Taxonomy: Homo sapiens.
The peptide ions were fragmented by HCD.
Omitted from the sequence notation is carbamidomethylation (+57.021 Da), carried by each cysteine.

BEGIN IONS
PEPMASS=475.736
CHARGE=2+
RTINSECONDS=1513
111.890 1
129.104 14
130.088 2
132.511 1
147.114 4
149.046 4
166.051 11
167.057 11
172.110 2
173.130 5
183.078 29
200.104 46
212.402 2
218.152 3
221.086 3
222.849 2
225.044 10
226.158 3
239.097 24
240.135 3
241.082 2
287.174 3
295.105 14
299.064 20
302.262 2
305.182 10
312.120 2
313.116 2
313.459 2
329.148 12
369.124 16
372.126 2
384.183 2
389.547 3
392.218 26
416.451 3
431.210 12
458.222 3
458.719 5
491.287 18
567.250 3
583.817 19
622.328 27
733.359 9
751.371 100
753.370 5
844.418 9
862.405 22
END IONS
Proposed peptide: AQEMVSSAK
Conf.: 99%
Molecular formula: C38H67N11O15S | Explained intensity: 64% | Cleavages seen: 7 of 8
Identified fragments:
* 129.104 = y_1-18
* 130.088 = y_1-17
* 147.114 = y_1
* 172.110 = a_2
* 183.078 = b_2-17
* 200.104 = b_2
* 218.152 = y_2
* 287.174 = y_3-18
* 305.182 = y_3
* 312.120 = b_3-17
* 329.148 = b_3
* 392.218 = y_4
* 431.210 = y_8-18^2+
* 491.287 = y_5
* 622.328 = y_6
* 733.359 = y_7-18
* 751.371 = y_7
* 862.405 = y_8-17